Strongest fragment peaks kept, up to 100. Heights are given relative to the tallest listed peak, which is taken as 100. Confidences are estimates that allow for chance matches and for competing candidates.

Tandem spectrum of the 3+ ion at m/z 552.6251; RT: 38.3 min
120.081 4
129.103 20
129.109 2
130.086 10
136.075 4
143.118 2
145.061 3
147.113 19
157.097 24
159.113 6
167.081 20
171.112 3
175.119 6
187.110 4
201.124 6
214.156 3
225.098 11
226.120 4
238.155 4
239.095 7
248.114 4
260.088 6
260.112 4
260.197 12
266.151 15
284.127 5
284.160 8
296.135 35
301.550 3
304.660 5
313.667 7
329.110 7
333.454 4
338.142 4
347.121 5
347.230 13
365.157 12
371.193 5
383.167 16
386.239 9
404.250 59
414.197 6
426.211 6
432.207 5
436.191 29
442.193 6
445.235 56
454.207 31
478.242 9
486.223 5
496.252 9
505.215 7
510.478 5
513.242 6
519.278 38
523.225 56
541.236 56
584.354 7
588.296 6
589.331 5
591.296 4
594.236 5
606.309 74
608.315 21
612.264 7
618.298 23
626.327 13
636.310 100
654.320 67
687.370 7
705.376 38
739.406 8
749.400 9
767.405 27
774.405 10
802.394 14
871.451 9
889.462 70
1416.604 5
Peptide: SAHSASLIPSVSN[+0.9840]GSLK
Reliability: 0.99
Other candidates: none close
Mods: deamidation on N13
Formula: C70H118N20O26
Calculated mass: 1654.8526 Da
Mass error: +0.5 ppm
Bond coverage: 14 of 16
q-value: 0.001
Precursor neutral mass: 1654.853 Da
Labelled peaks: 147.113 y1 +K, 260.197 y2 +L, 347.230 y3 +S, 404.250 y4 +G, 519.278 y5 +N[+0.9840], 606.309 y6 +S, 705.376 y7 +V, 889.462 y9 +PS, 445.235 y9^2, 749.400 y15^2, 296.135 b3 +SAH, 383.167 b4 +S, 454.207 b5 +A, 541.236 b6 +S, 654.320 b7 +L, 767.405 b8 +I, 129.103 y1-H2O, 130.086 y1-NH3, 386.239 y4-H2O, 588.296 y6-H2O, 687.370 y7-H2O, 774.405 y8-H2O, 871.451 y9-H2O, 365.157 b4-H2O, 436.191 b5-H2O, 523.225 b6-H2O, 636.310 b7-H2O, 618.298 b13-NH3^2, 426.211 a5, 513.242 a6, 626.327 a7, 739.406 a8, 145.061 int. GS, 201.124 int. SL, 225.098 int. HS, 260.088 int. SN[+0.9840]G, 266.151 int. PSV-H2O, 284.160 int. PSV, 347.121 int. SN[+0.9840]GS, 371.193 int. PSVS, 486.223 int. PSVSN[+0.9840]

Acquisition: Species: Mus musculus. Sample conditions: strain: C57BL/6; material: testis extract; genotype: Mael knockout; time: 3 months of age; treatment: anti-ORF1p immunoprecipitation; extract: 300 mM KCl wash; rnase treatment: none. Digested with trypsin. Recorded with HCD fragmentation (instrument: Q Exactive).